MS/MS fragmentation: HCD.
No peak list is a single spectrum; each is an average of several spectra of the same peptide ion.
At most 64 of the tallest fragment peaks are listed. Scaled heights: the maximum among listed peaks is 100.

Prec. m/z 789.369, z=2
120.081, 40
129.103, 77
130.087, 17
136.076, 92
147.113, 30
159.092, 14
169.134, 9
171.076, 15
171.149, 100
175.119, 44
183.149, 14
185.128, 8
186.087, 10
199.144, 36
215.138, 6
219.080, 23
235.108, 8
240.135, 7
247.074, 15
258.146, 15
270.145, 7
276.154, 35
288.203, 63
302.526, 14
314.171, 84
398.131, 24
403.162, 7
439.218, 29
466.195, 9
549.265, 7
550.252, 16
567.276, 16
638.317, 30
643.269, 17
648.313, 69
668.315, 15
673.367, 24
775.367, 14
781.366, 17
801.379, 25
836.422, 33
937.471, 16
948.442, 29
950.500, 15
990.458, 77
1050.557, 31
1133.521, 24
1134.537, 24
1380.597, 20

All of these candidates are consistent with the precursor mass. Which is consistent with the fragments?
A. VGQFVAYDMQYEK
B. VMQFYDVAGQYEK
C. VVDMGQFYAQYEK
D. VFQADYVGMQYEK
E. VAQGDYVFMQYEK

C

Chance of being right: 0.99
Assignments:
  120.081 imm(F)
  129.103 y1-H2O
  130.087 y1-NH3
  136.076 imm(Y)
  147.113 y1
  171.149 a2
  186.087 int. GQ
  199.144 b2
  219.080 int. DM-CO
  235.108 int. YA
  247.074 int. DM
  258.146 y2-H2O
  276.154 y2
  314.171 b3
  403.162 int. VDMG
  439.218 y3
  549.265 y4-H2O
  550.252 y4-NH3
  567.276 y4
  638.317 y5
  801.379 y6
  948.442 y7
  1133.521 y9
  1134.537 y9 iso1